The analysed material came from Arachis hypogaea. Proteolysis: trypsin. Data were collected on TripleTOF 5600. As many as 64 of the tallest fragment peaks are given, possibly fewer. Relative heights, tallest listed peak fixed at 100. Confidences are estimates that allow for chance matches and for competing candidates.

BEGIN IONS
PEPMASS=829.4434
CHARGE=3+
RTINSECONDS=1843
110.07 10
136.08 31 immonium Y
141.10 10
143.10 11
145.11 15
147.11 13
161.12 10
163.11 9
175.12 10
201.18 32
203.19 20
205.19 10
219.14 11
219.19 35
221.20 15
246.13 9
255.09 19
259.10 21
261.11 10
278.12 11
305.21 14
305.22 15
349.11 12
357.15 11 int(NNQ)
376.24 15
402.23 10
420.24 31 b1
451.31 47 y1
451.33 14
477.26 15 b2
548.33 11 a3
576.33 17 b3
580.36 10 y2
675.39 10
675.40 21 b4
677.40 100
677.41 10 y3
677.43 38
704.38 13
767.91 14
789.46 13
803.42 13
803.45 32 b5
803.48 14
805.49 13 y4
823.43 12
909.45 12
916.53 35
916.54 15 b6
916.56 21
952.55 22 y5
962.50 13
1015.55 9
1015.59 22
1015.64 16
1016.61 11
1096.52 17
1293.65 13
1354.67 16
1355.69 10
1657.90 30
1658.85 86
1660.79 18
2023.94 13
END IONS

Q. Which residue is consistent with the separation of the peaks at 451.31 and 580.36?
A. Peak-to-peak difference 129.05; matches glutamate (E), residue mass 129.04.

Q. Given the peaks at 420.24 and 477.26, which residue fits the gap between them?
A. The gap comes to 57.02. The residue that fits is glycine (G), residue mass 57.02.

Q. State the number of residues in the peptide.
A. 16 residues in total.

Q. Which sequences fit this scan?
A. (itraq8)-N(deam)GVVQLVYNNQFQPEK(itraq8)
How sure: confident, 99%
Alternatives: none

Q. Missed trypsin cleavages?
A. It has none.

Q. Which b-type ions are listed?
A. b1, b2, b3, b4, b5 and b6.

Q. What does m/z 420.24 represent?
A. Ion: b1. m/z: 420.24. Corresponds to the first residue (N), charge 1+.